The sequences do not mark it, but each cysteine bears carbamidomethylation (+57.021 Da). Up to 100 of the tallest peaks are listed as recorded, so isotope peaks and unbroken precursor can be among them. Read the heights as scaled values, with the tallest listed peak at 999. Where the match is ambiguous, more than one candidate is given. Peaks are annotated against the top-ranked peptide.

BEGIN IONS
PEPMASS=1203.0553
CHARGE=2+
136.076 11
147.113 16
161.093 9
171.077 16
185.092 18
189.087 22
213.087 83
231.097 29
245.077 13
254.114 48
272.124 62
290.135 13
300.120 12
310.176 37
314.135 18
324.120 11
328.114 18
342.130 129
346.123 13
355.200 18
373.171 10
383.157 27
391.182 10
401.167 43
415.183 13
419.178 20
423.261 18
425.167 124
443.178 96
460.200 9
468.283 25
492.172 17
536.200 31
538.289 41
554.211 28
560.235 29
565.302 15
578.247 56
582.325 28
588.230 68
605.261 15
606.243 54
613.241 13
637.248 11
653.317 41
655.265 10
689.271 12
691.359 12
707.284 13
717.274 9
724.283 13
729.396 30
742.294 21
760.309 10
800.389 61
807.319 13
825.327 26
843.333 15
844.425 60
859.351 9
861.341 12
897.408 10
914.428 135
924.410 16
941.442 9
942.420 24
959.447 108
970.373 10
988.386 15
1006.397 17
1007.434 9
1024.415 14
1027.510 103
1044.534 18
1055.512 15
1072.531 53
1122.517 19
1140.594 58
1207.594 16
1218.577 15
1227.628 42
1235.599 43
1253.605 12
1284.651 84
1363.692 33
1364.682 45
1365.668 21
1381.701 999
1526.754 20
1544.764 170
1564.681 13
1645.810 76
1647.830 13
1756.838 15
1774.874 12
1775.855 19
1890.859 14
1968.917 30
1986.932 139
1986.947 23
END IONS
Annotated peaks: 136.076 -> immonium Y, 147.113 -> y(1), 161.093 -> a(2), 171.077 -> b(2)-H2O, 185.092 -> internal PD-CO, 189.087 -> b(2), 213.087 -> internal PD, 231.097 -> internal TE, 245.077 -> internal DE, 272.124 -> b(3)-H2O, 290.135 -> b(3), 310.176 -> y(2), 324.120 -> internal EPD-H2O, 328.114 -> internal DET-H2O, 342.130 -> internal EPD, 346.123 -> internal DET, 355.200 -> internal PGSL, 391.182 -> a(4), 401.167 -> b(4)-H2O, 415.183 -> internal STEP, 419.178 -> b(4), 423.261 -> y(3), 443.178 -> internal TEPD, 468.283 -> internal PGSLL, 492.172 -> internal NFDD, 538.289 -> y(4), 582.325 -> internal PGSLLN, 606.243 -> internal PDETY, 613.241 -> b(6)-H2O, 653.317 -> y(5), 691.359 -> y(12) 2+, 742.294 -> b(7)-H2O, 760.309 -> b(7), 800.389 -> y(6), 843.333 -> b(8)-H2O, 861.341 -> b(8), 897.408 -> y(7)-NH3, 914.428 -> y(7), 1006.397 -> b(9)-H2O, 1024.415 -> b(9), 1027.510 -> y(8), 1140.594 -> y(9), 1227.628 -> y(10), 1284.651 -> y(11), 1363.692 -> y(12)-H2O, 1364.682 -> y(12)-NH3, 1381.701 -> y(12), 1526.754 -> y(13)-H2O, 1544.764 -> y(13), 1645.810 -> y(14), 1756.838 -> y(15)-H2O, 1774.874 -> y(15), 1968.917 -> y(17)-H2O, 1986.932 -> y(17)
Best hit: TSTEPDETYPGSLLNFDDLYK
Chance of being right: 99%
Theoretical neutral mass: 2404.0958 Da
Cleavages seen: 18 of 20
Protein match: Endoplasmic reticulum resident protein 44 isoform X2 (LOC113504396, A0A7E5WP10)
Organism: Trichoplusia ni

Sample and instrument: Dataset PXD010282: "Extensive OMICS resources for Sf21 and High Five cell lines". Species listed for the study: Spodoptera frugiperda and Trichoplusia ni. The enzyme used for digestion was trypsin. Processing: isotope clusters collapsed and converted to charge 1; other peaks left as measured.